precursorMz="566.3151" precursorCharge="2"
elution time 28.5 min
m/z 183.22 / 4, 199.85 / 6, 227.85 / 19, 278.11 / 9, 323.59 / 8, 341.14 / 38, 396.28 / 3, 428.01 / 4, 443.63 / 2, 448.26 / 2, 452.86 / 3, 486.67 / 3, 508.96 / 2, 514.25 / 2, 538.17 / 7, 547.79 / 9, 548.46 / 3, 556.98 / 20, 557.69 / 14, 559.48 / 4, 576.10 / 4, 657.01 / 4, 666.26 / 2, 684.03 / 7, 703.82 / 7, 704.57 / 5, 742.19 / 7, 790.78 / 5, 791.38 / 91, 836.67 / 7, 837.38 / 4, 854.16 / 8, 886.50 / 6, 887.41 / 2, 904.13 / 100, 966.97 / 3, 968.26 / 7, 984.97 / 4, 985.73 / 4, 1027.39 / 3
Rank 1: NLLSQQGIMK
Estimated confidence: firm
Modifications: none; Elemental formula: C48H86N14O15S; Calculated monoisotopic mass: 1130.6118 Da; Mass error: +3.4 ppm; From protein: Small ribosomal subunit protein bS16 (rpsP, A0A2T5IAE5); Protein positions: 72-81; Protein's organism: Trichococcus patagoniensis; Measured neutral mass: 1130.616 Da; Residues the ladder does not order: N1-L2, G7-I8, M9-K10
Peaks accounted for: 199.85 is a2, 227.85 is b2, 278.11 is y2, 341.14 is b3, 428.01 is b4, 538.17 is b5-H2O, 556.98 is parent-H2O++, 576.10 is y5, 666.26 is b6-H2O, 684.03 is b6, 791.38 is y7, 837.38 is b8-NH3, 854.16 is b8, 904.13 is y8, 968.26 is b9-NH3

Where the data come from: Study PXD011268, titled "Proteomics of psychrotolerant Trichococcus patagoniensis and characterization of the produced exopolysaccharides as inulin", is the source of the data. The origin of the sample is Trichococcus patagoniensis. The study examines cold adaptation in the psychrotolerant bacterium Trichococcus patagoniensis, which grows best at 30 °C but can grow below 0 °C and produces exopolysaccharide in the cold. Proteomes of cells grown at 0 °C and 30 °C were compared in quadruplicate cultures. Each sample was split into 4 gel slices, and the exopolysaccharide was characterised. Recorded for this sample: strain: DSM 18806T; material: cells; treatment: growth at 30 °C; extract: French press lysate, in-gel tryptic digest; fraction: gel slice d. Digest: trypsin. Instrument: LTQ Orbitrap, CID. Fragment tolerance: 0.5 m/z.